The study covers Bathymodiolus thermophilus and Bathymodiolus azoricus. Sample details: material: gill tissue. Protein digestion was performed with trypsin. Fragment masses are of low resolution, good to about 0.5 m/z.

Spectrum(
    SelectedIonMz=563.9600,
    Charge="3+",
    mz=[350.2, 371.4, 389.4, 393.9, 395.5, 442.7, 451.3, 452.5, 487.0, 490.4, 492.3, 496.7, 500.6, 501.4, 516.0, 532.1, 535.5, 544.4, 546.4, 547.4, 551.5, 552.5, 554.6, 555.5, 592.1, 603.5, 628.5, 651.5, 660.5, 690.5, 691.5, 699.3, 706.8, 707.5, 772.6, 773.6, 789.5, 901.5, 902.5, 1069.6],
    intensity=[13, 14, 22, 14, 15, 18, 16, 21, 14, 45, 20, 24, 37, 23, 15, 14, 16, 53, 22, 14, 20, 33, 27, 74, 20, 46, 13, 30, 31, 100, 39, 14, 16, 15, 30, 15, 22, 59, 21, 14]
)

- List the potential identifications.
  IANQSNASDVSITEIK
Match confidence: 99%

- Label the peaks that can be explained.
  371.4 (y3-H2O); 389.4 (y3); 393.9 (b8++); 395.5 (y7++); 451.3 (b9++); 490.4 (y4); 496.7 (y9++); 500.6 (b10++); 532.1 (y10++); 535.5 (b11-H2O++); 544.4 (b11++); 603.5 (y5); 628.5 (b6); 651.5 (b13++); 690.5 (y6); 691.5 (y6 iso1); 699.3 (b7); 772.6 (b15++ or y7-NH3); 789.5 (y7); 901.5 (b9); 902.5 (b9 iso1); 1069.6 (b11-H2O)